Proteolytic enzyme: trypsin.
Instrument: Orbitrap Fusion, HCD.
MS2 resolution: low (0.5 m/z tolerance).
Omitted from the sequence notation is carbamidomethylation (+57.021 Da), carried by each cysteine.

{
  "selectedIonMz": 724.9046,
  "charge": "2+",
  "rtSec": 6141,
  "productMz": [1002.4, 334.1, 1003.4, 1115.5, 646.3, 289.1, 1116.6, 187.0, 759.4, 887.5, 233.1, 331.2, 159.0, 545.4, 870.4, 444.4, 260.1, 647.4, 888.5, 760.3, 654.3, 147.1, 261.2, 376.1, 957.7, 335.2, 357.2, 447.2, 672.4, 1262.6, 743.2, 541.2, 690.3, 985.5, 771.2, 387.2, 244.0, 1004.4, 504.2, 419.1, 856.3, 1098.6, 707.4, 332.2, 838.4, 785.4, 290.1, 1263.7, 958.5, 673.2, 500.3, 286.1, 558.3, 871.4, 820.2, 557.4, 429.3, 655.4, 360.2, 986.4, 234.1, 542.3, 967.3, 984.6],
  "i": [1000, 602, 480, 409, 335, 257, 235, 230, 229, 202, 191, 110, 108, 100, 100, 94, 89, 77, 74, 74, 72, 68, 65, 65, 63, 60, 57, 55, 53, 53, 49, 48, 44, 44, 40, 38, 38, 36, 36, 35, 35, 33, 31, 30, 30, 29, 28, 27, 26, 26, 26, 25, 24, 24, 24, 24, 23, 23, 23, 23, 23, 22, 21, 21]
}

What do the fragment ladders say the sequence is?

Charge 2+ and m/z 724.9046 put the neutral mass of the precursor at 1447.795 Da.

y ladder from the C-terminus, baseline water + proton = 19.018:
y1 147.1: +128.1 = K/Q
y2 260.1: +113.0 = L/I
y3 331.2: +71.1 = A
y5 545.4: +214.2 = a gap consistent with D + V, or L/I + T
y6 646.3: +100.9 = T
y7 759.4: +113.1 = L/I
y8 887.5: +128.1 = K/Q
y9 1002.4: +114.9 = D
y10 1115.5: +113.1 = L/I
y11 1262.6: +147.1 = F
Step from the final y ion to the whole peptide (MH+): 186.2 = a gap consistent with W, or A + D, or E + G, or S + V

b-ion ladder, read starting at the N-terminus, from a single proton (1.007):
b(n) 187.0: +186.0 = a gap consistent with W, or A + D, or E + G, or S + V
b(n) 334.1: +147.1 = F
b(n) 447.2: +113.1 = L/I
b(n) 690.3: +243.1 = a gap consistent with D + K/Q, or E + N, or G + W, or R + S

What the steps support is (186.0 Da)FLD(K/Q)LT(214.2 Da)AL(K/Q); they leave the rest open. L = Leu or Ile.

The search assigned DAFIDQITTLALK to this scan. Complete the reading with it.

DA accounts for the 186.0 gap (calc. 186.064).
TL accounts for the 214.2 gap (calc. 214.132).
Calculated mass 1447.792 Da; observed 1447.795 Da.

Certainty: 0.99
Interpreted peaks: y1 147.1; a2 159.0; b2 187.0; y2 260.1; y3 331.2; b3 334.1; a4 419.1; y4 or y8++ 444.4; b4 447.2; y5 545.4; y10++ 558.3; y6 646.3; y6 iso1 647.4; b6 690.3; y7 759.4; y7 iso1 760.3; b7-H2O 785.4; y8-NH3 870.4; y8-NH3 iso1 871.4; y8 887.5; y8 iso1 888.5; y9-H2O 984.6; y9-NH3 985.5; y9-NH3 iso1 986.4; y9 1002.4; y9 iso1 1003.4; y10-NH3 1098.6; y10 1115.5; y10 iso1 1116.6; y11 1262.6; y11 iso1 1263.7